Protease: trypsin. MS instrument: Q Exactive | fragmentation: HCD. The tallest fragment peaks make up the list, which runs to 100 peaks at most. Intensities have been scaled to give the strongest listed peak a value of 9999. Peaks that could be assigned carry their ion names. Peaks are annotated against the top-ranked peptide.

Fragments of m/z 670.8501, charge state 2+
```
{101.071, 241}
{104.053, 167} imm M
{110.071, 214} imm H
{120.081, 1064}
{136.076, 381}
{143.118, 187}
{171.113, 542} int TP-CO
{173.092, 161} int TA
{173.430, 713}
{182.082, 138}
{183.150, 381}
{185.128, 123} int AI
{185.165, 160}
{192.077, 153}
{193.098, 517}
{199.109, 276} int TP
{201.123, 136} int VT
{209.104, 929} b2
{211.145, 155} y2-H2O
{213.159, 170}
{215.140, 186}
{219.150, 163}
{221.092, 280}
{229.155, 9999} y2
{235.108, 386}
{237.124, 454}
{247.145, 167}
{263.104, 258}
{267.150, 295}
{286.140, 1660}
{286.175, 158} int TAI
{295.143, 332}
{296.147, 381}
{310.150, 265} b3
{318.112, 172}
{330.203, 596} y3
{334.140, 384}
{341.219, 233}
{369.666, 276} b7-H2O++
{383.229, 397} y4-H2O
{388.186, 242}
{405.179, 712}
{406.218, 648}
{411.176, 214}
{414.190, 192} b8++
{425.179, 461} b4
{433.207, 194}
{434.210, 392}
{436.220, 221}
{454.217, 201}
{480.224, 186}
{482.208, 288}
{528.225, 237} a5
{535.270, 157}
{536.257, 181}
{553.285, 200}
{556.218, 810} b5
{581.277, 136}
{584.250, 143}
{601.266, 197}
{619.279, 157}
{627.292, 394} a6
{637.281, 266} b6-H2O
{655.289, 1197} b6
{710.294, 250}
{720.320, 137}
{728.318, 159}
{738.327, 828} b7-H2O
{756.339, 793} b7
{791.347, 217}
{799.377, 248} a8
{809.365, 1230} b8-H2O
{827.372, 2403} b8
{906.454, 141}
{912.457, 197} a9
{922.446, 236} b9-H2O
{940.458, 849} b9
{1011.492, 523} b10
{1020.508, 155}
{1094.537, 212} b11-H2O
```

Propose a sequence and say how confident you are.
* AHTDMVTAIATPI - 99%

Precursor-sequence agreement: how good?
The deviation from the calculated m/z of 670.8476 is +3.8 ppm.

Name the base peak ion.
The ion at m/z 229.155 is y2, corresponding to the last 2 residues (PI), charge 1+.

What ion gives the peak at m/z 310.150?
m/z 310.150 represents b3, namely the first 3 residues (AHT), charge 1+.

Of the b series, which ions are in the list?
b2, b3, b4, b5, b6, b7, b8, b9 and b10.